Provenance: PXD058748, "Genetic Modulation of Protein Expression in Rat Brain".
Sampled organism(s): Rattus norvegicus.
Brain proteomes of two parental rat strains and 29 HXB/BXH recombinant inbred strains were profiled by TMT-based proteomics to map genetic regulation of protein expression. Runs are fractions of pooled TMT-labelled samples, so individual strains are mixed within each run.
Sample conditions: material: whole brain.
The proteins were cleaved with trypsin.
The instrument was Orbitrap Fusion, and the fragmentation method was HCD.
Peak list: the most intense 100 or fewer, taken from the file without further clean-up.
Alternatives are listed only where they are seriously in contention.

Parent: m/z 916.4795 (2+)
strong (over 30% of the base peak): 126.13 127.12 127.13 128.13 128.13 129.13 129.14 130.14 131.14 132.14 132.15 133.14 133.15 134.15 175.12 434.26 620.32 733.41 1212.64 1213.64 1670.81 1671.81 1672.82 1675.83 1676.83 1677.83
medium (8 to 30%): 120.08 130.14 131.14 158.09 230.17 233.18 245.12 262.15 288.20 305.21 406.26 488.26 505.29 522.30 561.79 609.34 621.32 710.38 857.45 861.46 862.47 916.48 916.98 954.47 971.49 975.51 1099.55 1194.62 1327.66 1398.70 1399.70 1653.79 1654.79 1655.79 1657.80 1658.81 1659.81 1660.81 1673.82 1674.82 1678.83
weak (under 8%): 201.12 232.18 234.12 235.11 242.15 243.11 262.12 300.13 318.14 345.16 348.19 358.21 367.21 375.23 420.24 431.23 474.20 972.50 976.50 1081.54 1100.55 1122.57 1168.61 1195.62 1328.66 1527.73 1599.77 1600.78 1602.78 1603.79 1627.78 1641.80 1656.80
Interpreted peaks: 1212.64 y10, 127.13 reporter, 130.14 reporter, 620.32 b3, 131.14 reporter, 134.15 reporter, 126.13 reporter, 132.15 reporter, 133.15 reporter, 133.14 reporter, 128.13 reporter, 129.13 reporter, 128.13 reporter, 132.14 reporter, 434.26 b1, 1213.64 y10 M+1, 127.12 reporter, 129.14 reporter, 733.41 b4, 175.12 y1, 1398.70 y12, 861.46 b5, 120.08 imm F, 130.14 reporter, 916.48 parent++, 406.26 a1, 1399.70 y12 M+1, 916.98 parent++ M+1, 975.51 b6, 971.49 y8, 609.34 y5, 131.14 reporter, 710.38 y6, 857.45 y7, 505.29 b2, 305.21 tag ion, 1099.55 y9, 621.32 b3 M+1, 954.47 y8-NH3, 158.09 y1-NH3, 262.15 y2, 1327.66 y11, 522.30 y4, 245.12 y2-NH3, 1194.62 y10-H2O, 862.47 b5 M+1, 243.11 internal QN, 375.23 y3, 242.15 internal IQ, 1122.57 b7, 262.12 internal NF, 235.11 internal SF, 972.50 y8 M+1, 358.21 y3-NH3, 234.12 internal NF-CO, 348.19 internal SFI, 976.50 b6 M+1, 201.12 internal IS, 1081.54 y9-H2O, 1100.55 y9 M+1, 1328.66 y11 M+1
Match: [+304.2071]-EADIQNFTSFISR
Est. probability: 0.99
Lower-ranked matches: none
Modifications: a TMTpro tag on the N-terminus
Formula: C75[13C]7H127N19[15N]2O26
Calculated mass: 1830.9437 Da
Explained intensity: 76%
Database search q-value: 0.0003
Protein match: Enoyl-CoA delta isomerase 1, mitochondrial (Eci1, P23965)
Measured neutral mass: 1830.944 Da
Stretches of unproven order: none